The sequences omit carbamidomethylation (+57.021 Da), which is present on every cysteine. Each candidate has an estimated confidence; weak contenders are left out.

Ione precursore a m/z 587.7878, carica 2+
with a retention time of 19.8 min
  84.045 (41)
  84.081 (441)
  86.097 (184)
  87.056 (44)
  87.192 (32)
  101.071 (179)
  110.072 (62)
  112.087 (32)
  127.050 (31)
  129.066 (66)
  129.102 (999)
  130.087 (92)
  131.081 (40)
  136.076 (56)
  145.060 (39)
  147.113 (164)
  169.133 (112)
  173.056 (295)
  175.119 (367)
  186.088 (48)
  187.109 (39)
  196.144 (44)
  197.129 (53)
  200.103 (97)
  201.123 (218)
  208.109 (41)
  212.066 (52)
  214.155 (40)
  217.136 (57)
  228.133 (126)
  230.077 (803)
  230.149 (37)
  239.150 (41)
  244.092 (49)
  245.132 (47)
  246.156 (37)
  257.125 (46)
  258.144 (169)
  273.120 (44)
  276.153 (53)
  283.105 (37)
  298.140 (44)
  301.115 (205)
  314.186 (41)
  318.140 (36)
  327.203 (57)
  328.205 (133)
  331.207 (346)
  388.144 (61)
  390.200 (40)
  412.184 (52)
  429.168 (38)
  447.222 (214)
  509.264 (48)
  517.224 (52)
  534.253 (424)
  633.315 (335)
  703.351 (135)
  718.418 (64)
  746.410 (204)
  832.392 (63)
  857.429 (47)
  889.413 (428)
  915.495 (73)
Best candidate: DGGAQIVSGNEK
Reliability: 99%
Elemental formula: C47H79N15O20
Mass error: -1.3 ppm
Explained intensity: 65%
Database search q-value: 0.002
Source protein: Glycine--tRNA ligase beta subunit (glyS, A0A1I7NQ94)
Residues: 331-342
Precursor neutral mass: 1173.561 Da
Specificity: one end was not made by the enzyme
Residues the ladder does not order: D1-G2
Fragment matches:
- 84.045: immonium E-H2O
- 84.081: immonium K-NH3
- 86.097: immonium L/I
- 87.056: immonium N
- 101.071: immonium Q
- 129.066: GA internal
- 129.102: y1-H2O+
- 130.087: y1-NH3+
- 145.060: a2+
- 147.113: y1+
- 173.056: b2+
- 186.088: GGA internal
- 187.109: VS internal
- 200.103: AQ internal
- 212.066: b3-H2O+
- 230.077: b3+
- 244.092: NE internal
- 257.125: GAQ internal
- 258.144: y2-H2O+
- 273.120: a4+
- 276.153: y2+
- 283.105: b4-H2O+
- 301.115: b4+
- 388.144: SGNE internal
- 390.200: y3+
- 429.168: b5+
- 447.222: y4+
- 517.224: y5-NH3+
- 534.253: y5+
- 633.315: y6+
- 746.410: y7+
- 857.429: y8-NH3+

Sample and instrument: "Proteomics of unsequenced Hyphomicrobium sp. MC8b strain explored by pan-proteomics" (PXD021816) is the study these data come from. The sample analysed here came from Hyphomicrobium sp. MC8b. Conditions of this sample: strain: MC8b; material: cells; medium: mineral minimal medium; time: exponential phase; genome: PRJEB40967. Cleavage enzyme: trypsin. Tandem mass spectra were obtained on Q Exactive HF.